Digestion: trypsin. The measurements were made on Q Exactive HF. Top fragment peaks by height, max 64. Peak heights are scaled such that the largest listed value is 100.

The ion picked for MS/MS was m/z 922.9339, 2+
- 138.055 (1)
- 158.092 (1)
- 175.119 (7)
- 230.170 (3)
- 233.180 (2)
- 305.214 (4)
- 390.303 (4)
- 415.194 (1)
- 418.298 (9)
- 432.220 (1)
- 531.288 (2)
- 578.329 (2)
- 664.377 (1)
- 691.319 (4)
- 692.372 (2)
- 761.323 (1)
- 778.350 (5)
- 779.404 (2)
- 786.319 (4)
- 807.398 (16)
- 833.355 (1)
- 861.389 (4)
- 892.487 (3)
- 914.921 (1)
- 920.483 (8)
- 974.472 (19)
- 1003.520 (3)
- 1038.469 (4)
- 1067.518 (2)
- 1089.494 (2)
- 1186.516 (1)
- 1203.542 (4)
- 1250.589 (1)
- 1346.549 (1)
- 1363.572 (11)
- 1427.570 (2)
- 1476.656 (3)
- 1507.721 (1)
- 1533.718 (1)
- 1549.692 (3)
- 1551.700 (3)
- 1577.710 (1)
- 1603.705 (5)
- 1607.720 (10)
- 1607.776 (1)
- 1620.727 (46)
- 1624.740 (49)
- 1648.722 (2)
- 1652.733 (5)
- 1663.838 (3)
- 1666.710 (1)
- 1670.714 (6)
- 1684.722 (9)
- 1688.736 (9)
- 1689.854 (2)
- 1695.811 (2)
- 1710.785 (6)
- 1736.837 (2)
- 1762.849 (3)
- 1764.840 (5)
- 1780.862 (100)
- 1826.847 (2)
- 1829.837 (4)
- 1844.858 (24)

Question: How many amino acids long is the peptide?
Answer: Residues: 12.

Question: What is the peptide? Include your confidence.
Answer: (tmtpro)-LC(cam)NDLM(ox)SC(cam)VQER - almost certain, 99%

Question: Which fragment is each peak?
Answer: 1844.858 (precursor) | 974.472 (y8-CH4SO) | 807.398 (b4) | 1363.572 (y11-CH4SO) | 418.298 (b1) | 920.483 (b5) | 175.119 (y1) | 778.350 (y6) | 1652.733 (b11-H2O) | 390.303 (a1) | 305.214 (cleaved tag) | 1038.469 (y8) | 1203.542 (y10-CH4SO) | 861.389 (y7-CH4SO) | 691.319 (y5) | 892.487 (a5) | 1003.520 (b6-CH4SO) | 1067.518 (b6) | 578.329 (b2) | 1089.494 (y9-CH4SO) | 1427.570 (y11) | 779.404 (a4) | 692.372 (b3) | 531.288 (y4) | 432.220 (y3) | 1250.589 (b8-CH4SO) | 415.194 (y3-NH3) | 664.377 (a3) | 158.092 (y1-NH3) | 761.323 (y6-NH3)